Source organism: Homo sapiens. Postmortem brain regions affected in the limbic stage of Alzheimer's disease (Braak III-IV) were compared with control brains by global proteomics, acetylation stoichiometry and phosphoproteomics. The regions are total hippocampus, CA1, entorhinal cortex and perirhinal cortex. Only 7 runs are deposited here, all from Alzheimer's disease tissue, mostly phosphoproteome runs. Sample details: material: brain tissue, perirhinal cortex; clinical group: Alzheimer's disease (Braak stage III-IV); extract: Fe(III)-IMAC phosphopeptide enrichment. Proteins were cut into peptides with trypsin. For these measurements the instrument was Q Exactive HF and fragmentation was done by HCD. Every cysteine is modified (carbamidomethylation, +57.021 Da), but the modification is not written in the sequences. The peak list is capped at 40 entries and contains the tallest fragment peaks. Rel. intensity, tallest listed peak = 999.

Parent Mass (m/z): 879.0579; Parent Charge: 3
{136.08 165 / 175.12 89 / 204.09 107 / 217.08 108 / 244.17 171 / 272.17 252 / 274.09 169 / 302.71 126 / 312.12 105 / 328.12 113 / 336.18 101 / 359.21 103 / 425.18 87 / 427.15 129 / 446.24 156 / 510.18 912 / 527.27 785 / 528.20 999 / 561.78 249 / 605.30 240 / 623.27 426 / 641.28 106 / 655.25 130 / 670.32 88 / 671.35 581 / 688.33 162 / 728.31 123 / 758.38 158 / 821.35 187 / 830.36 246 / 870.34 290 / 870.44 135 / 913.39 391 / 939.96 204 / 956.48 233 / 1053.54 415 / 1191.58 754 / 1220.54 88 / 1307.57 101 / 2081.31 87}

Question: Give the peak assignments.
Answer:
  175.12 y1
  272.17 y2
  359.21 y3
  446.24 y4
  671.35 y6
  336.18 y6++
  758.38 y7
  956.48 y9
  1053.54 y10
  527.27 y10++
  1220.54 y11
  1307.57 y12
  312.12 b3
  427.15 b4
  528.20 b5
  641.28 b6
  728.31 b7
  913.39 b9
  561.78 y11-H3PO4++
  605.30 y12-H3PO4++
  510.18 b5-H2O
  623.27 b6-H2O
  217.08 int. DT

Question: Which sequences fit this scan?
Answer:
- (pyro)-QAEDTISNASSQLSS(ph)PPTSPQSSPR (confidence 0.98)

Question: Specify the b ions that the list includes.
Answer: b3, b4, b5, b6, b7 and b9.

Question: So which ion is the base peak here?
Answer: The m/z 528.20 peak is b5, meaning the first 5 residues (QAEDT), charge 1+.

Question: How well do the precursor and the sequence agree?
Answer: Error in ppm: +2.7 (calculated m/z 879.0555).